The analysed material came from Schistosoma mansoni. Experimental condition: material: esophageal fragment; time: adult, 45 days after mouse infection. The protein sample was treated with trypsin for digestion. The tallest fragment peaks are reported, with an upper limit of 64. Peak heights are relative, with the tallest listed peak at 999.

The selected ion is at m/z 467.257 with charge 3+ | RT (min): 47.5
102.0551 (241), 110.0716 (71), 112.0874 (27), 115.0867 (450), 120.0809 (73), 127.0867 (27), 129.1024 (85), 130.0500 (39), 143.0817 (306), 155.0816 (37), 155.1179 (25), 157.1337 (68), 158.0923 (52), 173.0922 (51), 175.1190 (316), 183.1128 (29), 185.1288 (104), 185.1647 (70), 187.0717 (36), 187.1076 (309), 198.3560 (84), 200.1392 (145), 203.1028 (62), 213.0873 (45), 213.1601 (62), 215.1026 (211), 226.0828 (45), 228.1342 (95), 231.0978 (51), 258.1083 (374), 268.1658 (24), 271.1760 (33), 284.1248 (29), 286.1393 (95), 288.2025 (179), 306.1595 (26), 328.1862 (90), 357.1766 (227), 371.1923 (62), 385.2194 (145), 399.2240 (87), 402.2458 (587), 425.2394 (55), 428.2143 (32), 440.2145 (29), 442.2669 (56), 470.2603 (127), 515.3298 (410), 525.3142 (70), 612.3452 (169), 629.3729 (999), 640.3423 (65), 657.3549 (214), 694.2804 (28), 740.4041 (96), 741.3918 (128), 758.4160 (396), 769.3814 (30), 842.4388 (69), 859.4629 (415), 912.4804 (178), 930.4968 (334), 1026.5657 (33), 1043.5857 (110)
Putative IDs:
  AADVLATENINIR (firm)
PTMs: none
Molecular formula: C59H102N18O21
Explained intensity: 86%
Bond coverage: 11 of 12
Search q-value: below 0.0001
Observed mass: 1398.749 Da
Order not shown by the fragments: none
Annotation:
102.0551 241 imm(E)
110.0716 71 ?
112.0874 27 imm(R-NH3)
115.0867 450 a2
120.0809 73 ?
127.0867 27 ?
129.1024 85 ?
130.0500 39 ?
143.0817 306 b2
155.0816 37 int. AT-H2O
155.1179 25 ?
157.1337 68 int. LA-CO
158.0923 52 y1-NH3
173.0922 51 int. AT
175.1190 316 y1
183.1128 29 ?
185.1288 104 int. LA
185.1647 70 int. VL-CO
187.0717 36 int. AD
187.1076 309 int. DV-CO
198.3560 84 ?
200.1392 145 int. NI-CO
203.1028 62 int. TE-CO
213.0873 45 int. TE-H2O
213.1601 62 int. VL
215.1026 211 int. DV
226.0828 45 ?
228.1342 95 int. NI
231.0978 51 int. TE
258.1083 374 b3
268.1658 24 ?
271.1760 33 y2-NH3
284.1248 29 ?
286.1393 95 int. ADV
288.2025 179 y2
306.1595 26 ?
328.1862 90 int. DVL
357.1766 227 b4
371.1923 62 ?
385.2194 145 y3-NH3
399.2240 87 int. ADVL
402.2458 587 y3
425.2394 55 ?
428.2143 32 ?
440.2145 29 ?
442.2669 56 a5
470.2603 127 b5
515.3298 410 y4
525.3142 70 ?
612.3452 169 y5-NH3
629.3729 999 y5
640.3423 65 ?
657.3549 214 ?
694.2804 28 ?
740.4041 96 y6-H2O
741.3918 128 y6-NH3
758.4160 396 y6
769.3814 30 ?
842.4388 69 y7-NH3
859.4629 415 y7
912.4804 178 ?
930.4968 334 y8
1026.5657 33 y9-NH3
1043.5857 110 y9